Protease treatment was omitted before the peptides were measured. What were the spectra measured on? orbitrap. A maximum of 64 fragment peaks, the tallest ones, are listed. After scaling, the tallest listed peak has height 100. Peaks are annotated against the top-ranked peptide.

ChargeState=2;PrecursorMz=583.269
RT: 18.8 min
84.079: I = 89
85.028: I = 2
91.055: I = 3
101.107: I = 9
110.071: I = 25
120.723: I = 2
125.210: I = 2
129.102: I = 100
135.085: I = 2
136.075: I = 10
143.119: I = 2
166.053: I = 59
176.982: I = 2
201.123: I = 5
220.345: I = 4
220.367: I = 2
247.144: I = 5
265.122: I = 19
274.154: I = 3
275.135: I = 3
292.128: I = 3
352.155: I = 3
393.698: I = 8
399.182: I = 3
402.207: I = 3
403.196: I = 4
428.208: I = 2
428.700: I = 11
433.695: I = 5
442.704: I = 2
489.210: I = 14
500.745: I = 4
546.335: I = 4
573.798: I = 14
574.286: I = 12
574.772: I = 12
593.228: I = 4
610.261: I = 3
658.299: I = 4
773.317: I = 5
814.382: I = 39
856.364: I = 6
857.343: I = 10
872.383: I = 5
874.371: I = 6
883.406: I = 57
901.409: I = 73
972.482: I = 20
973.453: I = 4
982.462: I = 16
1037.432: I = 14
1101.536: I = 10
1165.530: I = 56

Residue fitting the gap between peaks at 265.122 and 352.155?
The step is 87.033; serine (S) has residue mass 87.032 and matches it.

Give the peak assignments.
y1 +M[Oxidation] 166.05, y2 +V 265.12, y3 +S 352.16, y4 +H 489.21, y7 +QEQ 874.37, y8 +Y 1037.43, b4++ 275.14, b6 +QH 814.38, b7 +S 901.41, b8++ +V 500.75, y2-CH4SO 201.12, y7-H2O 856.36, y7-NH3 857.34, b2-H2O 274.15, b3-H2O 402.21, b3-NH3 403.20, b6-NH3++ 399.18, b7-H2O 883.41, b7-NH3++ 442.70, b8-H2O 982.46, a1 101.11, prec 1165.53, internal YQ 292.13, Imm-H 110.07, Imm-Y 136.08

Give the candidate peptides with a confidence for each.
1. KYQEQHSVM[Oxidation], 99%

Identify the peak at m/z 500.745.
m/z 500.745 is identified as b8++, representing the first 8 residues (KYQEQHSV), charge 2+.

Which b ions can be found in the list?
b4, b6, b7 and b8.

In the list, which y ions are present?
y1, y2, y3, y4, y7 and y8.

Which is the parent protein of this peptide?
Peroxisomal biogenesis factor 19 (PEX19, P40855), residues 217 to 225.